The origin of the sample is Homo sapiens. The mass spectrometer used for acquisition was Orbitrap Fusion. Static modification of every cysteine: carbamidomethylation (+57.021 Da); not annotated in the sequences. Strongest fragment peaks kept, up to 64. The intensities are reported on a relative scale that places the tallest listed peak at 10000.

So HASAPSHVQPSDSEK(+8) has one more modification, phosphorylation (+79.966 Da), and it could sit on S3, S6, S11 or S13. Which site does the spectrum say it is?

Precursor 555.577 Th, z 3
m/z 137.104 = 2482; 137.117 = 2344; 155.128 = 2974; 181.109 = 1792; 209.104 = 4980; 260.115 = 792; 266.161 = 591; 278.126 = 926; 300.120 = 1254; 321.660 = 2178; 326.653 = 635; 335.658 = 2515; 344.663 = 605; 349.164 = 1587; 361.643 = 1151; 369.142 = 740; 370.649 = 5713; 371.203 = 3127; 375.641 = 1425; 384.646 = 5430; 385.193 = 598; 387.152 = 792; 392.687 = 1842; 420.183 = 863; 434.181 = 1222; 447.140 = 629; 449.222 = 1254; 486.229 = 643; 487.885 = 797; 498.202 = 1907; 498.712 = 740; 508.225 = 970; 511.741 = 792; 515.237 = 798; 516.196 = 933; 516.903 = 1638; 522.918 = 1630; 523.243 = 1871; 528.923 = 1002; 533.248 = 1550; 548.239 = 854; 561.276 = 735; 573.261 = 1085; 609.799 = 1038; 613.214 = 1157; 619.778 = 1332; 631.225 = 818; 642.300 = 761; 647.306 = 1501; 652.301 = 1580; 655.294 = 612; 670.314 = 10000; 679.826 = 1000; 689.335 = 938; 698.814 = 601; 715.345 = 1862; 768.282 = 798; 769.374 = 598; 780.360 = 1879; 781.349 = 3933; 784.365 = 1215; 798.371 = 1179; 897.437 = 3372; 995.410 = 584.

For b4 at 447.140, y10++ at 561.276 and y11++ at 609.799, S3 gives a match and placement on S6 gives none. Judged by b7++ at 384.646, b8++ at 434.181 and b9++ at 498.202, the fit is to S3 and not to S11. The modification must be on S3, not on S13, to fit y3 at 371.203, b7++ at 384.646 and b9++ at 498.202. Site: S3. Peptide: HAS(ph)APSHVQPSDSEK(+8).

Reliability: almost certain
Assignments:
- 137.117: y1-H2O
- 155.128: y1
- 181.109: a2
- 209.104: b2
- 266.161: y2-H2O
- 278.126: b3-H3PO4
- 300.120: int. PSD
- 326.653: y6-H2O++
- 335.658: y6++
- 349.164: b4-H3PO4
- 371.203: y3
- 375.641: b7-H2O++
- 384.646: b7++
- 385.193: b8-H3PO4++
- 387.152: int. PSDS
- 434.181: b8++
- 447.140: b4
- 449.222: y8++
- 486.229: y4
- 498.202: b9++
- 498.712: b9++ M+1
- 516.196: int. PSDSE
- 522.918: prec-H3PO4+++
- 523.243: prec-H3PO4+++ M+1
- 533.248: b6-H3PO4
- 561.276: y10++
- 573.261: y5
- 609.799: y11++
- 613.214: b6-H2O
- 631.225: b6
- 642.300: b13-H3PO4++
- 652.301: y6-H2O
- 670.314: y6
- 679.826: y13-H3PO4++
- 715.345: y14-H3PO4++
- 768.282: b7
- 769.374: b8-H3PO4
- 780.360: y7-H2O
- 781.349: y7-NH3
- 798.371: y7
- 897.437: y8
- 995.410: b9